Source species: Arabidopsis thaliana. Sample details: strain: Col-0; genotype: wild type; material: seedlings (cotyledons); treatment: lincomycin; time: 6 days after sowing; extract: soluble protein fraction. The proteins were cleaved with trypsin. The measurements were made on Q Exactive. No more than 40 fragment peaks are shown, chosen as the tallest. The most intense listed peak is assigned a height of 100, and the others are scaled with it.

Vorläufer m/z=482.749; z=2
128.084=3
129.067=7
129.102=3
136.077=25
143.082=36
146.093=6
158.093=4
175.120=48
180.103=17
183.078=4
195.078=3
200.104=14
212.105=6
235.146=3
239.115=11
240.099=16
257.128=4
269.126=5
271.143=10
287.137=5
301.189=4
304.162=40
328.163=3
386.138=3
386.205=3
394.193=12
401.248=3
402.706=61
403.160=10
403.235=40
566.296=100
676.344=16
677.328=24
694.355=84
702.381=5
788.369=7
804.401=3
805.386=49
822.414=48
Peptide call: AAQQYVER
Posterior probability: 0.99
Modified residues: none
Explained intensity: 83%
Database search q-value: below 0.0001
Observed mass: 963.483 Da
Peak annotations:
mz,ion
136.077,immonium Y
143.082,b(2)
158.093,y(1)-NH3
175.120,y(1)
200.104,int(AQ)
257.128,int(QQ)
271.143,b(3)
287.137,y(2)-NH3
304.162,y(2)
328.163,int(AQQ)
386.205,y(3)-NH3
402.706,y(6)-H2O(2+)
403.235,y(3)
566.296,y(4)
676.344,y(5)-H2O
677.328,y(5)-NH3
694.355,y(5)
804.401,y(6)-H2O
805.386,y(6)-NH3
822.414,y(6)